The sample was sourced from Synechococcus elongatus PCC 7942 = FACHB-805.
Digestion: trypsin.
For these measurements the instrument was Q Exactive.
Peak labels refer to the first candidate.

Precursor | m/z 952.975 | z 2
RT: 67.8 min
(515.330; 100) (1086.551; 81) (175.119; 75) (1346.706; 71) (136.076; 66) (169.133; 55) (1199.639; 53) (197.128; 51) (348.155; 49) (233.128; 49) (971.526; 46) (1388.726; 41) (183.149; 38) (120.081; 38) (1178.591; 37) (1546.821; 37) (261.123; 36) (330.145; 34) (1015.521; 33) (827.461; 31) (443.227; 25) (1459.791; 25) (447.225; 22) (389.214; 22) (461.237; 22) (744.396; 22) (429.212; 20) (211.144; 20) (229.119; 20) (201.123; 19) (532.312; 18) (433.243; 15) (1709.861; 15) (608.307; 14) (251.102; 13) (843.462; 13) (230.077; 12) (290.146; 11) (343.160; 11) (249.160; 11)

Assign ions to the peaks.
175.119: y1
290.146: y2
389.214: y3
827.461: y7
1015.521: y9
1178.591: y10
1388.726: y12
229.119: b2
343.160: b3
201.123: a2
461.237: internal-SPIY
136.076: immonium Y

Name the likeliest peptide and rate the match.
{"LDNSSPIYGMPILDVDR": "99%"}

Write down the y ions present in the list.
y1, y2, y3, y7, y9, y10 and y12.